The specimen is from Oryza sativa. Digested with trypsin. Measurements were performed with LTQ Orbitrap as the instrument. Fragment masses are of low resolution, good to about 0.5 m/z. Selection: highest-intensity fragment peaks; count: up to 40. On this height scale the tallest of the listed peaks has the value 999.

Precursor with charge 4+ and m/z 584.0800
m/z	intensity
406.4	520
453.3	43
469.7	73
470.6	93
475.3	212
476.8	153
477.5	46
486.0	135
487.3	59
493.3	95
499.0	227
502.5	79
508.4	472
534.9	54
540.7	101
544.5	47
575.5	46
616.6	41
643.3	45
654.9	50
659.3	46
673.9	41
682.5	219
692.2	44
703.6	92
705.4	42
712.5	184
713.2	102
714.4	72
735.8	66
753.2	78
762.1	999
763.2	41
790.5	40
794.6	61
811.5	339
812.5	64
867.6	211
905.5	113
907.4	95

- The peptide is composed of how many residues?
  A total of 20 residues.

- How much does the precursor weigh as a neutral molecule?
  Taking the proton mass 1.00728 off the m/z and then multiplying by 4 gives 2332.291 Da.

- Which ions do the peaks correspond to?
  {"487.3": "y4+", "714.4": "y6+ +NL", "811.5": "y7+ +P", "406.4": "y7++", "682.5": "y12++", "907.4": "y16++", "705.4": "b6+", "486.0": "b8++ +KH", "654.9": "b11++ +PQI", "712.5": "b12++ +D", "475.3": "b12+++", "762.1": "b13++ +V", "508.4": "b13+++", "540.7": "b14+++ +P", "867.6": "b15++ +N", "703.6": "b12-H2O++", "493.3": "a4+", "812.5": "y7+ 13C"}

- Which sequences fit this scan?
  KDYNLAKHPQIDVPNLQVIK
Match confidence: firm, 99%

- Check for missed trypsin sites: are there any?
  2, after K1 and K7.

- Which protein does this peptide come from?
  Small ribosomal subunit protein eS10z (RPS10-1, P0DKK8), residues 25 to 44.

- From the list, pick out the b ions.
  b6, b8, b11, b12, b13, b14 and b15.